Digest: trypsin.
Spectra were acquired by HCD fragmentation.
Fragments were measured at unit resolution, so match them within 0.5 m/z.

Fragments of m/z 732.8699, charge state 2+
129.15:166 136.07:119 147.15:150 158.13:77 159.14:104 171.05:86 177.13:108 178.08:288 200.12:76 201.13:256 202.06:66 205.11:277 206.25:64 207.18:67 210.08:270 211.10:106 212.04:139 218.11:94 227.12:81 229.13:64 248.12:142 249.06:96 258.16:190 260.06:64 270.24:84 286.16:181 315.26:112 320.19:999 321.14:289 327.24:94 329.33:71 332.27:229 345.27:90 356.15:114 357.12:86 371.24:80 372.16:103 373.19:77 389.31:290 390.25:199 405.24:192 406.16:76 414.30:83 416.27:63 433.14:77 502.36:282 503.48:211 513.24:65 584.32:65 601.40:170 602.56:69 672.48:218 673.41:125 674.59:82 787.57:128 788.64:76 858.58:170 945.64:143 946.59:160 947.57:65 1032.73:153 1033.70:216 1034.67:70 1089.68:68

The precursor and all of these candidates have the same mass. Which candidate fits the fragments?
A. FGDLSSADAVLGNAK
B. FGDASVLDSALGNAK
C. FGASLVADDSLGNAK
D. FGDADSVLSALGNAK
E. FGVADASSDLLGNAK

It is A, FGDLSSADAVLGNAK.

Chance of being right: 99%
Labelled peaks: y1-H2O = 129.15; y1 = 147.15; a2 = 177.13; y2-H2O = 200.12; b2 = 205.11; y2 = 218.11; y3-NH3 = 315.26; b3 = 320.19; y3 = 332.27; y4-H2O = 371.24; y4 = 389.31; a4 = 405.24; b4-NH3 = 416.27; b4 = 433.14; y5 = 502.36; y6-NH3 = 584.32; y6 = 601.40; y6 M+1 = 602.56; y7 = 672.48; y7 M+1 = 673.41; y8 = 787.57; y8 M+1 = 788.64; y9 = 858.58; y10 = 945.64; y11 = 1032.73